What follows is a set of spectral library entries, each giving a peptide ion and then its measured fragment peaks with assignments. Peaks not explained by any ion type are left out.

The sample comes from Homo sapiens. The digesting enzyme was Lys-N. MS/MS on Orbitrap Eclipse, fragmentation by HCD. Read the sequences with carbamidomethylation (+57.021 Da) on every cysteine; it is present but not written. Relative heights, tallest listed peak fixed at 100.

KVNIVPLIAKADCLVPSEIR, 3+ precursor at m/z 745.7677
601.328=100 [y5] 841.467=77 [y15^2] 1159.568=65 [y10] 1088.544=41 [y9] 973.507=38 [y8]
554.363=34 [b5] 700.395=33 [y6] 1358.708=26 [y12] 1287.671=24 [y11] 228.134=24 [internal NI]
200.139=22 [internal AK] 288.203=22 [y2] 211.144=22 [b2-17] 327.203=22 [internal VNI] 1681.936=21 [y15]
526.371=20 [a5] 455.299=19 [b4] 813.492=18 [y7] 891.011=18 [y16^2] 644.340=17 [y11^2]
680.367=17 [y12^2 M+1] 427.306=15 [a4] 175.119=14 [y1] 764.510=14 [b7] 395.264=11 [internal PLIA]
679.860=11 [y12^2] 214.120=10 [internal VN] 325.187=9 [b3-17] 228.170=9 [b2] 574.382=7 [b11^2]
Confidence in the match: 99%

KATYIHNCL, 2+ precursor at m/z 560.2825
543.233=100 [y4] 991.472=48 [y8] 920.422=48 [y7] 526.211=40 [y4-17] 551.269=30 [p-18^2]
136.075=29 [imm Y] 292.133=29 [y2] 714.391=28 [b6] 357.699=26 [b6^2] 656.324=24 [y5]
828.442=23 [b7] 819.378=23 [y6] 183.113=22 [b2-17] 414.723=22 [b7^2] 133.043=17 [imm C(cam)]
Confidence in the match: 99%

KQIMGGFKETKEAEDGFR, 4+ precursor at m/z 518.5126
514.506=100 [p-17^4 M+1] 694.311=92 [y6] 785.876=88 [y14^2] 494.231=87 [y4] 514.256=82 [p-17^4]
379.208=80 [y3] 851.392=75 [y15^2] 120.081=72 [b2-18^2] 623.274=69 [y5] 655.324=38 [y11^2]
582.271=37 [y10-18^2] 175.119=36 [y1] 240.135=31 [b2-17] 514.002=31 [p-18^4] 591.276=23 [y10^2]
762.401=23 [b7] 567.931=22 [y15^3] 370.247=20 [b3]
Confidence in the match: 99%